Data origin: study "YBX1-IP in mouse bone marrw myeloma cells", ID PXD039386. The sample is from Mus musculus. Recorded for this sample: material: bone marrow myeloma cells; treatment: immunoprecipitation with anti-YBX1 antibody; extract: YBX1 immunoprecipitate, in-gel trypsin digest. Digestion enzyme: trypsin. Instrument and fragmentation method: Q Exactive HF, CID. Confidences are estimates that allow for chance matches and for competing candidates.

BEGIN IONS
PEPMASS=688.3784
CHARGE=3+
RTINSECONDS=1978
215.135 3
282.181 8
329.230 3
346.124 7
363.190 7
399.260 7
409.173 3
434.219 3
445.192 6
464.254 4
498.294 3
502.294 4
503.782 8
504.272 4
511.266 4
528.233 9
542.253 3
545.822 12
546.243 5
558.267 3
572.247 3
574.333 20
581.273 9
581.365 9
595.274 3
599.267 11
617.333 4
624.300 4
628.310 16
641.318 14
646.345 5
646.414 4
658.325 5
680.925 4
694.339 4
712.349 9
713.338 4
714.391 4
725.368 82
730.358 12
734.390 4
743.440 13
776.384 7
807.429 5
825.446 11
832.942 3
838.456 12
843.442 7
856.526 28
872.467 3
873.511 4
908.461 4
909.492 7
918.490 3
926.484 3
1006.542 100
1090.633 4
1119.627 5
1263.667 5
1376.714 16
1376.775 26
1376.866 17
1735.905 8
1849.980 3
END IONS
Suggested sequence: TLLATVDETIPALPASTH[+57.0215]R
Conf.: 0.70
Other contenders: something else (0.30)
Observed mass: 2062.113 Da
Fragment matches: b2+ (215.135); internal IPA (282.181); internal DET (346.124); y6++ (363.190); b4+ (399.260); internal TVDE (445.192); y9++ (503.782); b6-H2O+ (581.365); y5+ (628.310); b7+ (714.391); y6+ (725.368); b8-H2O+ (825.446); y15++ (832.942); y7+ (838.456); b8+ (843.442); y8+ (909.492); b9-H2O+ (926.484); y9+ (1006.542); y10+ (1119.627); y16+ (1735.905)